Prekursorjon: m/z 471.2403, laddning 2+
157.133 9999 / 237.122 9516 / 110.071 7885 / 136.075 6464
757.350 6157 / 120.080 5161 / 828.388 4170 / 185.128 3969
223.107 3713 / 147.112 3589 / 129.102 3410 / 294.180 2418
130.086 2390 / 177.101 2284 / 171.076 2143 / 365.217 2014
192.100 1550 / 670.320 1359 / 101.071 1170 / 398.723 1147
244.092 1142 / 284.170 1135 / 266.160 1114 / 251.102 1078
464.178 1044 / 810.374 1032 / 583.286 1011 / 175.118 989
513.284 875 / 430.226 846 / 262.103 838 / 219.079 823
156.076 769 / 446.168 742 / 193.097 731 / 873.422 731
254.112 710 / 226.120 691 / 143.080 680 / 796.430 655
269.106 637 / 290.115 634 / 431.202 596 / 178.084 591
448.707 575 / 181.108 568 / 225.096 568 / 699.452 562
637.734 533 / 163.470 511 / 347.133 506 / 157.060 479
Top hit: IASSSMAFK
How sure: 99%
Other possibilities: -
Elemental formula: C41H68N10O13S
Monoisotopic mass: 940.4688 Da
Error: -2.9 ppm
Matched intensity: 48%
Cleavages seen: 7 of 8
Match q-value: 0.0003
Assignments:
157.133 9999 = a_2 / 237.122 9516 = ? / 110.071 7885 = ? / 136.075 6464 = ?
757.350 6157 = y_7 / 120.080 5161 = immonium F / 828.388 4170 = y_8 / 185.128 3969 = b_2
223.107 3713 = ? / 147.112 3589 = y_1 / 129.102 3410 = y_1-H2O / 294.180 2418 = y_2
130.086 2390 = y_1-NH3 / 177.101 2284 = ? / 171.076 2143 = ? / 365.217 2014 = y_3
192.100 1550 = ? / 670.320 1359 = y_6 / 101.071 1170 = ? / 398.723 1147 = ?
244.092 1142 = SSS-H2O internal / 284.170 1135 = ? / 266.160 1114 = ? / 251.102 1078 = ?
464.178 1044 = ? / 810.374 1032 = y_8-H2O / 583.286 1011 = y_5 / 175.118 989 = ?
513.284 875 = ? / 430.226 846 = ? / 262.103 838 = SSS internal / 219.079 823 = SM internal
156.076 769 = ? / 446.168 742 = ? / 193.097 731 = ? / 873.422 731 = ?
254.112 710 = ? / 226.120 691 = ? / 143.080 680 = ? / 796.430 655 = ?
269.106 637 = ? / 290.115 634 = SMA internal / 431.202 596 = ? / 178.084 591 = ?
448.707 575 = ? / 181.108 568 = ? / 225.096 568 = ? / 699.452 562 = ?
637.734 533 = ? / 163.470 511 = ? / 347.133 506 = ? / 157.060 479 = ?

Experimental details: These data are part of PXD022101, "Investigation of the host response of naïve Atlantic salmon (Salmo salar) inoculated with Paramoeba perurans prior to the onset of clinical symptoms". This one is from Salmo salar. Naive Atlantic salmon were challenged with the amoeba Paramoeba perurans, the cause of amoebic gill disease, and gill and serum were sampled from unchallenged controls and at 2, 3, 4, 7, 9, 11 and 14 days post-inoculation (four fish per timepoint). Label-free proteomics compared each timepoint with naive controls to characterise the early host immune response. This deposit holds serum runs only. The protease here was trypsin. The instrument in this experiment was Q Exactive; ions were fragmented by HCD.